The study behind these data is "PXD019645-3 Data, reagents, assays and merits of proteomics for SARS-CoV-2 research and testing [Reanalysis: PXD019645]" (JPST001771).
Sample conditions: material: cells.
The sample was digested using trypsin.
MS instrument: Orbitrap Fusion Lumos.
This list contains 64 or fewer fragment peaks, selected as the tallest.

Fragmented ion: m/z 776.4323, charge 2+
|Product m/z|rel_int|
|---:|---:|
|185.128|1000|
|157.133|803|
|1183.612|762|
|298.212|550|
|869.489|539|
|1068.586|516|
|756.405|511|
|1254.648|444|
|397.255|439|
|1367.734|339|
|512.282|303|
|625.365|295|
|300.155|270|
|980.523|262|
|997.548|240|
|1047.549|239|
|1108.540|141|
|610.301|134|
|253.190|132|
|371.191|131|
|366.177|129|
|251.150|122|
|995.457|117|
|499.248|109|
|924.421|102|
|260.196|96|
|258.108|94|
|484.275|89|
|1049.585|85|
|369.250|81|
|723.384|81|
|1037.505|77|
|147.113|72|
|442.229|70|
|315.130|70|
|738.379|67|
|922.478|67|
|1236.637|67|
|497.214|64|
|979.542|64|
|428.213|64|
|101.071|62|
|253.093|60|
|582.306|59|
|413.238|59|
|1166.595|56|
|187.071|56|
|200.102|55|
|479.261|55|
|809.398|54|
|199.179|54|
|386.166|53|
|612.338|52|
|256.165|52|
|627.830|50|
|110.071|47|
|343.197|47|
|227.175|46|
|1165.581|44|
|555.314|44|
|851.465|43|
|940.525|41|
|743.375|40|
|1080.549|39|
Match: ALLADAQLMLDHLK (about even, 60%); else ALLADAQIMLDHLK (less likely, 35%)
Precursor neutral mass: 1550.850 Da
Ions assigned for the first candidate:
* 185.13 = b2
* 157.13 = a2
* 1183.61 = y10
* 298.21 = b3
* 869.49 = y7
* 1068.59 = y9
* 756.41 = y6
* 1254.65 = y11
* 397.26 = y3
* 1367.73 = y12
* 512.28 = y4
* 625.37 = y5
* 300.16 = int LAD
* 980.52 = y8-NH3
* 997.55 = y8
* 371.19 = int LADA
* 366.18 = int LDH
* 251.15 = int HL
* 260.20 = y2
* 258.11 = int ADA
* 484.28 = b5
* 369.25 = b4
* 147.11 = y1
* 315.13 = int DAQ
* 1236.64 = y11-H2O
* 497.21 = int MLDH
* 979.54 = y8-H2O
* 428.21 = int DAQL
* 101.07 = immonium Q
* 253.09 = int DH
* 413.24 = int LLAD
* 1166.60 = y10-NH3
* 187.07 = int AD
* 200.10 = int AQ
* 479.26 = int LDHL
* 199.18 = int LL-CO
* 386.17 = int ADAQ
* 627.83 = y11++
* 110.07 = immonium H
* 227.18 = int LL
* 555.31 = b6